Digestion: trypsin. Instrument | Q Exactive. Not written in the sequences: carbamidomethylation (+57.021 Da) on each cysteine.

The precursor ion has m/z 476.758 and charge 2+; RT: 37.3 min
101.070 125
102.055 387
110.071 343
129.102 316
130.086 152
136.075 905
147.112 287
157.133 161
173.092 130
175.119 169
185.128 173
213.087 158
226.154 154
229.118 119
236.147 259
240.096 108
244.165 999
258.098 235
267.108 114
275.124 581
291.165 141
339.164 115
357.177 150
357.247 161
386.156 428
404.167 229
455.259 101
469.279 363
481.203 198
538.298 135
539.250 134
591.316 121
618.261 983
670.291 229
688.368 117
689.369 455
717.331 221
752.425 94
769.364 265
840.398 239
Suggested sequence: AETLTVYR
Conf.: 90%
Modified residues: none; Monoisotopic mass: 951.5025 Da; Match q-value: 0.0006; Observed mass: 951.501 Da
Identified fragments:
* 136.075 = Imm-Y
* 102.055 = Imm-E
* 175.119 = y1
* 538.298 = y4
* 173.092 = a2
* 752.425 = y6
Probably co-isolated: HHEVDVEQVLPK [z=3] - y1 147.112, y2 244.165, b2 275.124, y3 357.247, b3 404.167, b5 618.261, b6 717.331